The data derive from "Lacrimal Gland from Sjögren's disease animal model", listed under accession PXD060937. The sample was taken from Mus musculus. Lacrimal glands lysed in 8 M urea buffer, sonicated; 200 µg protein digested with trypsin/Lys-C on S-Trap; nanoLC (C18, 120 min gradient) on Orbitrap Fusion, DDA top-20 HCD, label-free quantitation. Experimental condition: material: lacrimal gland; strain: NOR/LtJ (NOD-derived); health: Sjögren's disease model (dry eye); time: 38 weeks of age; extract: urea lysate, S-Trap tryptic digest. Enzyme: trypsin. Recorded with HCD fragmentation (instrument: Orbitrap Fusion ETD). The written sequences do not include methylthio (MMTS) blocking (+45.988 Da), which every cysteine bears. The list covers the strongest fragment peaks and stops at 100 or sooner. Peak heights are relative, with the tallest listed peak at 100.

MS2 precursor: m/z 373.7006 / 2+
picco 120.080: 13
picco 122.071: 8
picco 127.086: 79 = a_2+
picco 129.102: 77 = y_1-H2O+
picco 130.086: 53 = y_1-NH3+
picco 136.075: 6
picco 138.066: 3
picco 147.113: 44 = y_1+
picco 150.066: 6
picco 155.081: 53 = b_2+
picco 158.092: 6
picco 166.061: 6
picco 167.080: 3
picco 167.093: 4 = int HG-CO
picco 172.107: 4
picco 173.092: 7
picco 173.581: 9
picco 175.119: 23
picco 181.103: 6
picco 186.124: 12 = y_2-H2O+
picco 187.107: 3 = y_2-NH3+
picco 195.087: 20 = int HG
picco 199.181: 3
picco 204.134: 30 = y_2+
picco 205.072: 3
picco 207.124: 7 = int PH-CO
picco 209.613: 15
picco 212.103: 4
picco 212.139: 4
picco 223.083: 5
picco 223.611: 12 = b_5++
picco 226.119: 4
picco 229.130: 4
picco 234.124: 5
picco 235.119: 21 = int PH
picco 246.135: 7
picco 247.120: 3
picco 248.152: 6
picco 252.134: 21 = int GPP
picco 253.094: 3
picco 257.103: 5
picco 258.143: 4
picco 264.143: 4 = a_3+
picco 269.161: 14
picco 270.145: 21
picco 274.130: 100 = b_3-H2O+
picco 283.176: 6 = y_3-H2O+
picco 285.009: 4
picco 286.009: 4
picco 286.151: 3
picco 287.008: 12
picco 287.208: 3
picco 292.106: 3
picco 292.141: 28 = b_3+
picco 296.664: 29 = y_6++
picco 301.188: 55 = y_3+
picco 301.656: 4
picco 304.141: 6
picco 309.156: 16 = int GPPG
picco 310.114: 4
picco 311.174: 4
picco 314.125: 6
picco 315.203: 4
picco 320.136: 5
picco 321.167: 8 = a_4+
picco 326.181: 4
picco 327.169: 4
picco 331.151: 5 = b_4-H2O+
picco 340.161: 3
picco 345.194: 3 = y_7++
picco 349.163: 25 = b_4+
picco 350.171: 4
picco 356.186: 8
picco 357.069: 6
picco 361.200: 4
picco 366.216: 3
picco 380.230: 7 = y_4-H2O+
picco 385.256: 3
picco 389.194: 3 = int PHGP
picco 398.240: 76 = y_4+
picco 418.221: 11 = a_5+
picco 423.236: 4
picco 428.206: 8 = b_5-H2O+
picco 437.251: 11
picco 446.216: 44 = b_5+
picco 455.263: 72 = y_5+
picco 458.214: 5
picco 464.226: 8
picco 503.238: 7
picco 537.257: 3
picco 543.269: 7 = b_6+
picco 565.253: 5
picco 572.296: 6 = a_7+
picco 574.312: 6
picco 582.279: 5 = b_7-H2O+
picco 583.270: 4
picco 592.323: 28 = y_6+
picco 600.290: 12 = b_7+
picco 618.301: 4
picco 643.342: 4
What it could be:
1) GPHGPPGK (confidence 0.99)
Molecular formula: C33H51N11O9; Theoretical neutral mass: 745.3871 Da; Precursor mass error: -0.6 ppm; Bond coverage: 7 of 7; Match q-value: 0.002; Protein match: Collagen alpha-1(III) chain (Col3a1, P08121); Specificity: one end was not made by the enzyme; Stretches of unproven order: none